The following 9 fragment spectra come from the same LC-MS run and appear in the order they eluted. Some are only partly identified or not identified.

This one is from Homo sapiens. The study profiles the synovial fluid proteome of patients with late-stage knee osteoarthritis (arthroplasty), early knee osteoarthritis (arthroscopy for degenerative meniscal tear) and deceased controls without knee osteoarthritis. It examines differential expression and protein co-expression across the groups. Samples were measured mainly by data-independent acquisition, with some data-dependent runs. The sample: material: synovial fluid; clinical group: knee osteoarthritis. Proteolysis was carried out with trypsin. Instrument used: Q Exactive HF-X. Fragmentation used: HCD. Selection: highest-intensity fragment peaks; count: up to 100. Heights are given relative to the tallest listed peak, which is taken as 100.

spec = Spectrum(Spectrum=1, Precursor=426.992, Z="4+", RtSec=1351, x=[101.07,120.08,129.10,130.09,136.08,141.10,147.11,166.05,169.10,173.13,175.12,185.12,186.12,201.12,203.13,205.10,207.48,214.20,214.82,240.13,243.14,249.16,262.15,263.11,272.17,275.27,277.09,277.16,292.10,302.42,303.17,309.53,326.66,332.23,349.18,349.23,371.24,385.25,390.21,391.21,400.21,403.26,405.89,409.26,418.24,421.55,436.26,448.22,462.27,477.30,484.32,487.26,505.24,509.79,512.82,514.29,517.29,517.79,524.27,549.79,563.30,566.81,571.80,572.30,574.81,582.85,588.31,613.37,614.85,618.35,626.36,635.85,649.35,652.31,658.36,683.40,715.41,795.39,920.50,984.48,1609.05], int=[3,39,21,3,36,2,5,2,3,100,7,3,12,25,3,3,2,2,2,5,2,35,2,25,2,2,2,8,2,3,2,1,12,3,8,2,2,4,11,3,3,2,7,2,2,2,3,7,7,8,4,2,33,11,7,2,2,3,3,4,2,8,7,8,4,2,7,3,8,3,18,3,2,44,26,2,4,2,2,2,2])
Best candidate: IYISGM(+15.99)APRPSLAK(+57.02)K
Assignment confidence: likely
Measured neutral mass: 1703.939 Da
Fragment matches: {"y1": 147.11, "y2": 332.23, "y3": 403.26, "y8++": 477.30, "y9++": 512.82, "y11++": 614.85, "y12++": 658.36, "b2": 277.16, "y1-H2O": 129.10, "y1-NH3": 130.09, "y3-H2O": 385.25, "y6-NH3": 683.40, "y11-CH4SO++": 582.85, "y12-CH4SO++": 626.36, "y12-H2O++": 649.35, "a2": 249.16, "int SGM(+15.99)": 292.10, "imm. Y": 136.08}

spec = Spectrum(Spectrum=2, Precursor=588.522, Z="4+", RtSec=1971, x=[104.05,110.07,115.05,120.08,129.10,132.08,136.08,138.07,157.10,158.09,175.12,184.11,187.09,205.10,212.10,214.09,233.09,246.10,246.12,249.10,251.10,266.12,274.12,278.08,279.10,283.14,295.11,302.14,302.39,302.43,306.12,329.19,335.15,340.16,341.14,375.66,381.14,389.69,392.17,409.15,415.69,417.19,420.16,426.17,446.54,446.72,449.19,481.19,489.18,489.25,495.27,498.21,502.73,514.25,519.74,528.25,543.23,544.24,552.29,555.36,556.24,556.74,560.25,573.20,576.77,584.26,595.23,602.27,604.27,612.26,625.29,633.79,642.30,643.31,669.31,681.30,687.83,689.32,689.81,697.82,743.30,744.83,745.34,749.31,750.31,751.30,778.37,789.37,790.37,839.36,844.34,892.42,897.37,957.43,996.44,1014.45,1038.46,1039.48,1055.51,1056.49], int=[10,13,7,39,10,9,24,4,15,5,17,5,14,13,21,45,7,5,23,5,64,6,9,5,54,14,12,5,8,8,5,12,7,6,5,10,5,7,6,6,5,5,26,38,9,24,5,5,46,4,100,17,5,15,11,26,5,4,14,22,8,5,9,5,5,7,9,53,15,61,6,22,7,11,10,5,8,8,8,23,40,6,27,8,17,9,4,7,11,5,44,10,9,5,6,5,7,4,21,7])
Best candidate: HQK(+57.02)TPENYPNAGLTMNYC(+57.02)R
Assignment confidence: likely
Measured neutral mass: 2350.059 Da
Fragment matches: {"y1": 175.12, "y2": 335.15, "y3": 498.21, "y4": 612.26, "y5": 743.30, "y6": 844.34, "y7": 957.43, "y8": 1014.45, "b2": 266.12, "b4": 552.29, "b6": 778.37, "b6++": 389.69, "b7": 892.42, "b7++": 446.72, "b8": 1055.51, "b8++": 528.25, "b9++": 576.77, "b10++": 633.79, "b11++": 669.31, "b11+++": 446.54, "b12++": 697.82, "y1-NH3": 158.09, "y3-NH3": 481.19, "y4-NH3": 595.23, "y8-H2O": 996.44, "b2-NH3": 249.10, "b8-NH3": 1038.46, "b8-NH3++": 519.74, "b10-NH3++": 625.29, "b12-NH3++": 689.32, "parent-NH3++++": 584.26, "int PNA": 283.14, "int PNAG": 340.16, "int PEN": 341.14, "int MNY": 409.15, "imm. M": 104.05, "imm. H": 110.07, "imm. Y": 136.08, "b12-NH3++ isotope": 689.81}

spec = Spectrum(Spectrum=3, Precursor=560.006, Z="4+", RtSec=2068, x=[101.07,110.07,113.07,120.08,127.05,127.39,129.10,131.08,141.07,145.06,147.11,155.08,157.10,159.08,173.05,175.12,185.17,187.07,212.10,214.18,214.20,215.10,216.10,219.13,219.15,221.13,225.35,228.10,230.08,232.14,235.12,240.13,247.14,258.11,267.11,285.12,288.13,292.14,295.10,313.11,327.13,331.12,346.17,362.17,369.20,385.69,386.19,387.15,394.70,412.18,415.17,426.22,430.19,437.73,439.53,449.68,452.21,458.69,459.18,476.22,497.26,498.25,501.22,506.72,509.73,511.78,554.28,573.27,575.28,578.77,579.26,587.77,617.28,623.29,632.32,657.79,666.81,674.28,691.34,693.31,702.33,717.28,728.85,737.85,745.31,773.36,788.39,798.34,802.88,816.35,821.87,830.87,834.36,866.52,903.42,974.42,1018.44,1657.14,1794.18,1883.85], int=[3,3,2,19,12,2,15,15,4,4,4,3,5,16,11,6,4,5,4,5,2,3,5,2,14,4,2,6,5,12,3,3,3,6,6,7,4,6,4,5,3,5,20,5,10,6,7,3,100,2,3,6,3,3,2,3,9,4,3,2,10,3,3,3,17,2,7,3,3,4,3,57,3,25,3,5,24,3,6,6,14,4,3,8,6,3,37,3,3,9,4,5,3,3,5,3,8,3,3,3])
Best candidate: GDGTFVDAAASAGVDDPHQH(+57.02)GR
Assignment confidence: long shot
Runners-up: GDGTFVDAAASAGVDDPH(+57.02)QHGR - long shot
The peaks do not settle the modification site.
Measured neutral mass: 2235.995 Da
Fragment matches for the leading candidate: {"y1": 175.12, "y2": 232.14, "y3": 426.22, "y4": 554.28, "y5": 691.34, "y5++": 346.17, "y6": 788.39, "y6++": 394.70, "y7": 903.42, "y7++": 452.21, "y8": 1018.44, "y8++": 509.73, "y10++": 587.77, "y11++": 623.29, "y12++": 666.81, "y13++": 702.33, "y15++": 773.36, "y16++": 830.87, "b2": 173.05, "b3": 230.08, "b4": 331.12, "b9": 834.36, "y6-NH3++": 386.19, "y10-H2O++": 578.77, "y10-NH3++": 579.26, "y12-H2O++": 657.79, "y16-H2O++": 821.87, "b4-H2O": 313.11, "b7-H2O": 674.28, "b8-H2O": 745.31, "b9-H2O": 816.35, "b11-H2O": 974.42, "a2": 145.06, "int GV-CO": 129.10, "int GT-CO": 131.08, "int GT-H2O": 141.07, "int GV": 157.10, "int GT": 159.08, "int DA": 187.07, "int VD": 215.10, "int SAG": 216.10, "int FV-CO": 219.15, "int PH": 235.12, "int FV": 247.14, "int DAA": 258.11, "int FVD": 362.17, "int GVDD": 387.15, "imm. Q": 101.07, "imm. H": 110.07, "imm. F": 120.08}

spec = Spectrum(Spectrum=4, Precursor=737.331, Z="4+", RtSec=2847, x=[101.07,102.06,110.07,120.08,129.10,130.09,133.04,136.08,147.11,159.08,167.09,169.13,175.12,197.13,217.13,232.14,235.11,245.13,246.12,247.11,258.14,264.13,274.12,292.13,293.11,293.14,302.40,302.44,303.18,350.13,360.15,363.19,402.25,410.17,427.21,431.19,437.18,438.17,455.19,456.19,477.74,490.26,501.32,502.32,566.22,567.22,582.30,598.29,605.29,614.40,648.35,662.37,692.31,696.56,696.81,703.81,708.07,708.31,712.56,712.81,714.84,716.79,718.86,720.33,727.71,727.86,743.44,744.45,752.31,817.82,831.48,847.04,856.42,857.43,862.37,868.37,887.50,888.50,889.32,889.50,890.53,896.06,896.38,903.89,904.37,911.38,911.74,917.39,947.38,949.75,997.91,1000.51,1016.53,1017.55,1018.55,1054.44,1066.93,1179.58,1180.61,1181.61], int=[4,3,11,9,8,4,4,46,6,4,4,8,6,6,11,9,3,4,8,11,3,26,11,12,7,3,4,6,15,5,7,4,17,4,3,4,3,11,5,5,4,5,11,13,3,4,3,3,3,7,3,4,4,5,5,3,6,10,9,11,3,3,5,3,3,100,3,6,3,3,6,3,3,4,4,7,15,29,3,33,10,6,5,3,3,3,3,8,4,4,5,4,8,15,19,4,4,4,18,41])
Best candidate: VPFDAATLHTSTAMAAQH(+57.02)GM(+15.99)DDDGTGQK
Assignment confidence: long shot
Measured neutral mass: 2945.295 Da
Fragment matches: {"y1": 147.11, "y5": 490.26, "y6": 605.29, "y7": 720.33, "y13++": 716.79, "y14++": 752.31, "y15++": 817.82, "y17++": 903.89, "y18++": 947.38, "y19++": 997.91, "y25+++": 868.37, "y26+++": 917.39, "y27+++": 949.75, "y27++++": 712.56, "b2": 197.13, "b17++": 857.43, "y1-H2O": 129.10, "y1-NH3": 130.09, "y2-NH3": 258.14, "a2": 169.13, "imm. Q": 101.07, "imm. H": 110.07, "imm. F": 120.08, "y27++++ isotope": 712.81}

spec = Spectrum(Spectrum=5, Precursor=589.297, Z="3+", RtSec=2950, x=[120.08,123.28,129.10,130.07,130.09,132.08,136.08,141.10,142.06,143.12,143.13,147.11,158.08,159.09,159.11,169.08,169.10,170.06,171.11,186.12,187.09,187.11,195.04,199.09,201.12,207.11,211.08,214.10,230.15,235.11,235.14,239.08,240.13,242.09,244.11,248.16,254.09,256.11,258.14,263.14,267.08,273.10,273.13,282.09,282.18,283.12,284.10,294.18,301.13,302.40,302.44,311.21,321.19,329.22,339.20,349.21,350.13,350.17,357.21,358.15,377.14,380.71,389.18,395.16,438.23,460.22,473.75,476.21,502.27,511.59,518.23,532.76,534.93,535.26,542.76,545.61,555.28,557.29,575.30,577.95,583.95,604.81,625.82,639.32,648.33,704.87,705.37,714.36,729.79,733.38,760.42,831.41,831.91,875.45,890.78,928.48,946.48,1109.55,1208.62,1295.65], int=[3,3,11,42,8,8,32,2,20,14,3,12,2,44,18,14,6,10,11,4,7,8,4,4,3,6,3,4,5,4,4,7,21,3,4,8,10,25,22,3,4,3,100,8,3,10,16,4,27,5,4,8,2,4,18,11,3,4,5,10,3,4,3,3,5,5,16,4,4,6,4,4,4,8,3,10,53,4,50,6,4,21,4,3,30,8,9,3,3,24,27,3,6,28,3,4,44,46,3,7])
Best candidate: NWGLSVYADK(+57.02)PETTK
Assignment confidence: very likely
Bonds covered: 12 of 14
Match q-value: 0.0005
Measured neutral mass: 1764.869 Da
Fragment matches: {"y1": 147.11, "y2": 248.16, "y3": 349.21, "y5": 575.30, "y6": 760.42, "y6++": 380.71, "y7": 875.45, "y7++": 438.23, "y8": 946.48, "y8++": 473.75, "y9": 1109.55, "y9++": 555.28, "y10": 1208.62, "y10++": 604.81, "y11": 1295.65, "y11++": 648.33, "y12++": 704.87, "y13++": 733.38, "b2": 301.13, "b3": 358.15, "y1-H2O": 129.10, "y1-NH3": 130.09, "y2-H2O": 230.15, "y5-H2O": 557.29, "y8-H2O": 928.48, "b2-H2O": 283.12, "b6-H2O": 639.32, "a2": 273.13, "int GL-CO": 143.12, "int SV-CO": 159.11, "int SV-H2O": 169.10, "int GL": 171.11, "int SV": 187.11, "int LS": 201.12, "int YA-CO": 207.11, "int YA": 235.11, "int VY-CO": 235.14, "int GLS-H2O": 240.13, "int WG": 244.11, "int GLS": 258.14, "int VY": 263.14, "int YAD": 350.13, "int SVY": 350.17, "int GLSV": 357.21, "imm. Y": 136.08, "imm. W": 159.09, "y12++ isotope": 705.37}

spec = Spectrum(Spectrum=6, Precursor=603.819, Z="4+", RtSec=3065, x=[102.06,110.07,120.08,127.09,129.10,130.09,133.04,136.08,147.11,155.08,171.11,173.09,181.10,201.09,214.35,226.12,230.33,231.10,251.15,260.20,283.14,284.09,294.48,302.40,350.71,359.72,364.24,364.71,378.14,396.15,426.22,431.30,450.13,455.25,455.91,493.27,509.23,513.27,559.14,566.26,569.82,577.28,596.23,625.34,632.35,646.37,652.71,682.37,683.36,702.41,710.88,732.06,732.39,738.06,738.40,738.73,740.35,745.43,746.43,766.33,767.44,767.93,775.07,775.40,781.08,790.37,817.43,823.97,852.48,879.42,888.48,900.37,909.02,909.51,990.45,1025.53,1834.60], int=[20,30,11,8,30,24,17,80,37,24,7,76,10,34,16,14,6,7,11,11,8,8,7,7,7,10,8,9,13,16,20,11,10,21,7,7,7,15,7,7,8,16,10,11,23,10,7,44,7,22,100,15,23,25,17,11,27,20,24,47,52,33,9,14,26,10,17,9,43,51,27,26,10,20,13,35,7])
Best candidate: AEEEHLGILGPQLHADVGDK(+57.02)VK
Assignment confidence: likely
Measured neutral mass: 2411.247 Da
Fragment matches: {"y1": 147.11, "y3": 431.30, "y6": 702.41, "y7": 817.43, "y8": 888.48, "y9": 1025.53, "y9++": 513.27, "y10++": 569.82, "y12++": 682.37, "y12+++": 455.25, "y13++": 710.88, "y14++": 767.44, "y15++": 823.97, "y16++": 852.48, "y17++": 909.02, "y20+++": 738.06, "y21+++": 781.08, "b2": 201.09, "b5": 596.23, "b7": 766.33, "b8": 879.42, "y1-H2O": 129.10, "y1-NH3": 130.09, "y11-NH3++": 625.34, "a2": 173.09, "int GP-CO": 127.09, "int GP": 155.08, "int LG": 171.11, "int PQ": 226.12, "int HL": 251.15, "int GPQ": 283.14, "int EEH-H2O": 378.14, "int EEH": 396.15, "imm. E": 102.06, "imm. H": 110.07}

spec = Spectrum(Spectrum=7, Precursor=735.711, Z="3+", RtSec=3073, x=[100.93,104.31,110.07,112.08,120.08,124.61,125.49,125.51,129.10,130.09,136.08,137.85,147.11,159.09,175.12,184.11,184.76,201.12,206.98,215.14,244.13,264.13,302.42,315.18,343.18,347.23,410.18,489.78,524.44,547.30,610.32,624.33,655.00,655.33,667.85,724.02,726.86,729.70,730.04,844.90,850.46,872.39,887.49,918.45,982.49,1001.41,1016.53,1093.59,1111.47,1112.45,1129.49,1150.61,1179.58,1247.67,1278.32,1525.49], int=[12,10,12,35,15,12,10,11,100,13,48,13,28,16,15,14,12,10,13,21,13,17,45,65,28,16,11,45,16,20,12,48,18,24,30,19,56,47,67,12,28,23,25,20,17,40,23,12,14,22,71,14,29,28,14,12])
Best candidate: ELKEQQDSPGN(+0.98)KDFLQSLK
Assignment confidence: very likely
Bonds covered: 9 of 18
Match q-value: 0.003
Measured neutral mass: 2204.111 Da
Fragment matches: {"y1": 147.11, "y3": 347.23, "y7": 850.46, "y8++": 489.78, "y9": 1093.59, "y9++": 547.30, "y10": 1150.61, "y11": 1247.67, "y11++": 624.33, "y12++": 667.85, "y17+++": 655.00, "y1-H2O": 129.10, "y1-NH3": 130.09, "y15-NH3++": 844.90, "b5-H2O": 610.32, "a2": 215.14, "parent-H2O+++": 729.70, "imm. F": 120.08, "y17+++ isotope": 655.33}

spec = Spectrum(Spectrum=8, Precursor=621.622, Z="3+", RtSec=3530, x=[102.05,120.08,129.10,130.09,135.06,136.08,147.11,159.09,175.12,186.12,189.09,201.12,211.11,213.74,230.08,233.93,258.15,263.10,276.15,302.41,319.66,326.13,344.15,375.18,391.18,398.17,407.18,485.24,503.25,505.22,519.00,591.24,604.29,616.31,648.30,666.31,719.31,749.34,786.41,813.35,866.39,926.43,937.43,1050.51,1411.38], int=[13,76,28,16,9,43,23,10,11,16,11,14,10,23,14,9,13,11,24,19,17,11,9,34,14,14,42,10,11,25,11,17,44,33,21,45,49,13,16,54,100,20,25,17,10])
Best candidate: (+57.02)-DTKTYM(+15.99)LAFDVNDEK
Assignment confidence: long shot
Runners-up: DTK(+57.02)TYM(+15.99)LAFDVNDEK - long shot
The peaks do not settle the modification site.
Measured neutral mass: 1861.844 Da
Fragment matches for the leading candidate: {"y1": 147.11, "y2": 276.15, "y3": 391.18, "y4": 505.22, "y5": 604.29, "y6": 719.31, "y7": 866.39, "y8": 937.43, "y9": 1050.51, "b4": 503.25, "b5": 666.31, "b6": 813.35, "b6++": 407.18, "b7": 926.43, "y1-H2O": 129.10, "y1-NH3": 130.09, "y2-H2O": 258.15, "b4-H2O": 485.24, "b5-H2O": 648.30, "b6-CH4SO": 749.34, "b6-H2O++": 398.17, "int ND": 230.08, "int FD": 263.10, "imm. E": 102.05, "imm. F": 120.08, "imm. Y": 136.08}

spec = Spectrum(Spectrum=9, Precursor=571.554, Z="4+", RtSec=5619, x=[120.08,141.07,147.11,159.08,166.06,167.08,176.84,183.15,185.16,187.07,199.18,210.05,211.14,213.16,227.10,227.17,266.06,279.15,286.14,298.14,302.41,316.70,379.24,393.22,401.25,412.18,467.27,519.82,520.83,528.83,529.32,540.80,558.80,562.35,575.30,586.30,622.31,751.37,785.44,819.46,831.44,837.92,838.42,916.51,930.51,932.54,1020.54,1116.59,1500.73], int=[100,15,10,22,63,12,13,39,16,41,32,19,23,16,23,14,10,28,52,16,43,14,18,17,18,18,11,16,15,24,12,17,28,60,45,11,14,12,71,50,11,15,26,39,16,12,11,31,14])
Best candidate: GEVLPLPEANFPSFPLPH(+57.02)HK
Assignment confidence: long shot
Runners-up: GEVLPLPEANFPSFPLPHH(+57.02)K - long shot
The peaks do not settle the modification site.
Measured neutral mass: 2282.187 Da
Fragment matches for the leading candidate: {"y1": 147.11, "y4": 575.30, "y6": 785.44, "y6++": 393.22, "y9": 1116.59, "y9++": 558.80, "y14++": 837.92, "b2": 187.07, "b3": 286.14, "b10": 1020.54, "a2": 159.08, "int PEA": 298.14, "imm. F": 120.08, "y14++ isotope": 838.42}